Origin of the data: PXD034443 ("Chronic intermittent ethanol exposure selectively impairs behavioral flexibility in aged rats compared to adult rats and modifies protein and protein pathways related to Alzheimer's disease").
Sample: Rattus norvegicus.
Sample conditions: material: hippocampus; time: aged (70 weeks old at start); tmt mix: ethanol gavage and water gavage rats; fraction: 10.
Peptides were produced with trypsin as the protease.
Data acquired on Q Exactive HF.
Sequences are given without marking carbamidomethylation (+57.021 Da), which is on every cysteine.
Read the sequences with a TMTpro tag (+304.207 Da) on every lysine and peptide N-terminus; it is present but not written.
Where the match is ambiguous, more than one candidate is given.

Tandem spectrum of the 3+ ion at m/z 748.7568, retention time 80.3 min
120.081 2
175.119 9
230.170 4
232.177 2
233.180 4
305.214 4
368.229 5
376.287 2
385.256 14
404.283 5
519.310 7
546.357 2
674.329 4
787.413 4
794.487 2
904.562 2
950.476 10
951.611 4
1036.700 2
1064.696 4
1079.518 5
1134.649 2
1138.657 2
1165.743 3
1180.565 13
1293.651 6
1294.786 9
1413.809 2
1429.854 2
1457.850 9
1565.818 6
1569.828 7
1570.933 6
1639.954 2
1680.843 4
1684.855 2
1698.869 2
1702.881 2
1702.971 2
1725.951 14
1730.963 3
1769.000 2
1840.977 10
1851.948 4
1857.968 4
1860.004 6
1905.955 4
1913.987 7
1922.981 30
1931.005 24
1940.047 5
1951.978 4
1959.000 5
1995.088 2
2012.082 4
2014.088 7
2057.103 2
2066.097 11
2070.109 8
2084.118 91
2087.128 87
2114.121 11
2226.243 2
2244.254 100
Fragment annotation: 175.119 = y1 +R, 385.256 = y3 +PL, 674.329 = y5 +CE, 787.413 = y6 +L, 950.476 = y7 +Y, 1079.518 = y8 +E, 1180.565 = y9 +T, 1293.651 = y10 +I, 1725.951 = y11 +K, 1840.977 = y12 +D, 404.283 = b1 +V, 519.310 = b2 +D, 951.611 = b3 +K, 1064.696 = b4 +I, 1165.743 = b5 +T, 1294.786 = b6 +E, 1457.850 = b7 +Y, 1570.933 = b8 +L, 1730.963 = b9 +C, 1860.004 = b10 +E, 368.229 = y3-NH3, 1940.047 = b11-NH3, 376.287 = a1, 1036.700 = a4, 1429.854 = a7, 1702.971 = a9, 2244.254 = precursor, 305.214 = cleaved tag
Candidate peptides:
1. VDKITEYLCEPLR | confident
Modified residues: only the fixed ones
Precursor neutral mass: 2243.249 Da
Order taken from the database: P11-L12